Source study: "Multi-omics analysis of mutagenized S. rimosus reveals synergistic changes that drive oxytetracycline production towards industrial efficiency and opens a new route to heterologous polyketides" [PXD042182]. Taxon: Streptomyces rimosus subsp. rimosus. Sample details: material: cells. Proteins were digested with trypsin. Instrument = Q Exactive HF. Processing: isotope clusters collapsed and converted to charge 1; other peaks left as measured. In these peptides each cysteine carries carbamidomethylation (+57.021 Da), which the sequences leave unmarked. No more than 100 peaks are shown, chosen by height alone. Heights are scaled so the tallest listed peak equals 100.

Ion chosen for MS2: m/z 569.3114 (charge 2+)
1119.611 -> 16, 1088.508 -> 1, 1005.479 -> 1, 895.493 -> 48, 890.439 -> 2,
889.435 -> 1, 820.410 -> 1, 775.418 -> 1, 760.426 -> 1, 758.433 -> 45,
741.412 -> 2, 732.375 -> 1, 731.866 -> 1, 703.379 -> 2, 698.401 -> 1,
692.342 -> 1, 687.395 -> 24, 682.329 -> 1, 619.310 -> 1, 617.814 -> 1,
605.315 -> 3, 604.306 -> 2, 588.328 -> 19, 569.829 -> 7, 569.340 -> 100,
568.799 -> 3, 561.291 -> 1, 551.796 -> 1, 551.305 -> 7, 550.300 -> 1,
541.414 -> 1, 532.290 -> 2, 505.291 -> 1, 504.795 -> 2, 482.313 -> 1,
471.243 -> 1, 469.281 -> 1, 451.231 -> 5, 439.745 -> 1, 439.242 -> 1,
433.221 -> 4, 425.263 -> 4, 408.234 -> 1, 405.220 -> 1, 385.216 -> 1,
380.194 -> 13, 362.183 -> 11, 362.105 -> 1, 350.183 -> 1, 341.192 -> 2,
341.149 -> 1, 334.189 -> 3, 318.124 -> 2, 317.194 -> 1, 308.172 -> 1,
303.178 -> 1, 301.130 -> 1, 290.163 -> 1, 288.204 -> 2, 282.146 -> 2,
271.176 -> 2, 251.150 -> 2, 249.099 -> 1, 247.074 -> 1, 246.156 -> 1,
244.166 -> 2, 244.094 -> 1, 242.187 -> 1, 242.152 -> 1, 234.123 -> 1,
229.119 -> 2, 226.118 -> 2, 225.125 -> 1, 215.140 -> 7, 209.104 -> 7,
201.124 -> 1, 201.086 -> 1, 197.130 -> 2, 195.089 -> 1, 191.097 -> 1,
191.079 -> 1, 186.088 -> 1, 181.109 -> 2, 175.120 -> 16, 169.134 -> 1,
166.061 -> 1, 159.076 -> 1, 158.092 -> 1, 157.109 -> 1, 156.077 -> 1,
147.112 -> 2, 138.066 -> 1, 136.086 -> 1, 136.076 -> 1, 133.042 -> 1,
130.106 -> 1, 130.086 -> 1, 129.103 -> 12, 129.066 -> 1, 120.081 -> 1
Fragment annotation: {"175.120": "y1", "288.204": "y2", "425.263": "y3", "588.328": "y4", "687.395": "y5", "758.433": "y6", "895.493": "y7", "504.795": "y8^2+", "380.194": "b3", "451.231": "b4", "226.118": "b4^2+", "550.300": "b5", "157.109": "y1-18", "158.092": "y1-17", "271.176": "y2-17", "408.234": "y3-17", "741.412": "y6-17", "225.125": "b2-18", "362.183": "b3-18", "433.221": "b4-18", "532.290": "b5-18", "215.140": "a2", "181.109": "internal-HA-28", "209.104": "internal-HA", "251.150": "internal-LH", "301.130": "internal-YH", "308.172": "internal-HAV", "136.076": "Y immonium"}
Likeliest peptide: ELHAVYHLR
Est. probability: 99%
Modifications: none
Elemental formula: C52H80N16O13
Calculated monoisotopic mass: 1136.6091 Da
Backbone bonds with an ion: 8 of 8
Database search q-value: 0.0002
Neutral mass: 1136.608 Da